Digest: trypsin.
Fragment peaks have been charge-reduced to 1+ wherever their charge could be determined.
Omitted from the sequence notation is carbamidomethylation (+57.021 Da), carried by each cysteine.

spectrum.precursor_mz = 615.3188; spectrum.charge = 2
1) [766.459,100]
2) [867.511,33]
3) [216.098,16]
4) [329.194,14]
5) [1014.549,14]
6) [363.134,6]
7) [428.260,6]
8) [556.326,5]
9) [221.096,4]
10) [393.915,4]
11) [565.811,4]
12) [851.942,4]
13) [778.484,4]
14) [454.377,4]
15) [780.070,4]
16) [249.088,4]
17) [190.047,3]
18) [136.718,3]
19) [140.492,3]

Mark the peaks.
y3 at 329.194 | y4 at 428.260 | y5 at 556.326 | y7 at 766.459 | y8 at 867.511 | y9 at 1014.549 | b2 at 216.098 | b3 at 363.134

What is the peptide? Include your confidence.
TNM(ox)TPLQVGPR - firm, 99%

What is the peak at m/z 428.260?
The ion observed at m/z 428.260 is y4. It represents the last 4 residues (VGPR), charge 1+.

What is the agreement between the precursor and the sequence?
The error is -0.3 ppm, given a calculated m/z of 615.3190.

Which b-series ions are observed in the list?
b2 and b3.